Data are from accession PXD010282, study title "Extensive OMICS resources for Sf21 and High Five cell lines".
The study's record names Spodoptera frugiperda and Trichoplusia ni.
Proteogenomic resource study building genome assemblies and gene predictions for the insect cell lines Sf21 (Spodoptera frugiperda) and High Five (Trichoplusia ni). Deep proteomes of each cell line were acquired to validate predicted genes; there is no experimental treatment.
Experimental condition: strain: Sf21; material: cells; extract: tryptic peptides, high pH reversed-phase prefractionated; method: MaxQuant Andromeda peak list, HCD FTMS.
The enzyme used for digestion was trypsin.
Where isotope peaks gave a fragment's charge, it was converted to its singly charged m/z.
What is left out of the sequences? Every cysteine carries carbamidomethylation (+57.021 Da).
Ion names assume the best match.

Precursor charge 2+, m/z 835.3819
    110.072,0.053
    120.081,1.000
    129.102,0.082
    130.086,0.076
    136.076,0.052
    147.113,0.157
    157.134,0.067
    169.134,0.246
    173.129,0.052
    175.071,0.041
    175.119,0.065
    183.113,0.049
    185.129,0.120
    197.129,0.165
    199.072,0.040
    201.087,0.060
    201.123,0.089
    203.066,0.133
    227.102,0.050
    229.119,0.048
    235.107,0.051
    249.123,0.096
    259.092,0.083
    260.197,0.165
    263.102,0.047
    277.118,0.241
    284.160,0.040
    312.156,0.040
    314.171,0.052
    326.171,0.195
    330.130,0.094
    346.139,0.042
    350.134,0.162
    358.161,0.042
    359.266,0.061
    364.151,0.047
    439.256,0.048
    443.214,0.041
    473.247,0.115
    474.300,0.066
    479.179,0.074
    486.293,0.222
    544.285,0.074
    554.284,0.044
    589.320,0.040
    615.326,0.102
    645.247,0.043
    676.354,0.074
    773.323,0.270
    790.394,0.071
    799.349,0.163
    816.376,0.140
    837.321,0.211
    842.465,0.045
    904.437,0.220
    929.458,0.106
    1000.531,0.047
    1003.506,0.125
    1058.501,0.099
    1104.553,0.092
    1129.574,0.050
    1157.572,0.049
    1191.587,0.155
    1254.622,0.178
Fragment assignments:
  147.113 y1 +K
  260.197 y2 +L
  359.266 y3 +V
  589.320 y5 +DD
  676.354 y6 +S
  790.394 y7 +N
  904.437 y8 +N
  1003.506 y9 +V
  1104.553 y10 +T
  1191.587 y11 +S
  203.066 b2 +SD
  350.134 b3 +F
  479.179 b4 +E
  129.102 y1-H2O
  130.086 y1-NH3
  175.071 a2
  330.130 internal DDV
  346.139 internal FES-H2O
  364.151 internal FES
  443.214 internal DDVL
  120.081 imm F
Assignment: SDFESTVNNSDDVLK [very high, 99%]
Mods: none
Elemental formula: C69H108N18O30
Mass error: +0.8 ppm
Cleavages seen: 12 of 14
Neutral mass: 1668.749 Da
Order not shown by the fragments: S1-D2